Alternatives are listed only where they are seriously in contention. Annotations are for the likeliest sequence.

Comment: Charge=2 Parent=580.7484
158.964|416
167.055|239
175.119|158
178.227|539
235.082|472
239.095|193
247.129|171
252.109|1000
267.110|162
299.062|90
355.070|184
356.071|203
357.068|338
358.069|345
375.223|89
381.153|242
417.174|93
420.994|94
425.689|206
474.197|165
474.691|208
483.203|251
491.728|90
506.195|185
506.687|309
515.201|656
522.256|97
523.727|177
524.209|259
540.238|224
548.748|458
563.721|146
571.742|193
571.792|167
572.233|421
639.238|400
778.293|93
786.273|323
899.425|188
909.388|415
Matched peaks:
247.13,y2 +DL
375.22,y3 +K
522.26,y4 +M(ox)
909.39,y7 +EEE
523.73,y8++ +H
252.11,b2 +NH
381.15,b3 +E
639.24,b5 +EE
786.27,b6 +M(ox)
515.20,b8++ +KD
491.73,y8-CH4SO++
235.08,b2-NH3
506.20,b8-H2O++
506.69,b8-NH3++
548.75,precursor-CH4SO++
571.74,precursor-H2O++
572.23,precursor-NH3++
267.11,internal-HE
Best hit: NHEEEM(ox)KDL (prob. 0.99)
Modified residues: oxidation on M6
Molecular formula: C46H73N13O20S
Theoretical neutral mass: 1159.4816 Da
Error: +0.6 ppm
Bonds covered: 7 of 8
Source protein: Keratin, type I cytoskeletal 10 (KRT10, P13645)
Observed mass: 1159.482 Da

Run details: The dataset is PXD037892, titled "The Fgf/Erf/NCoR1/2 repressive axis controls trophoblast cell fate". The sample was prepared from Mus musculus. Proteolytic enzyme: trypsin. Spectra were acquired by HCD fragmentation.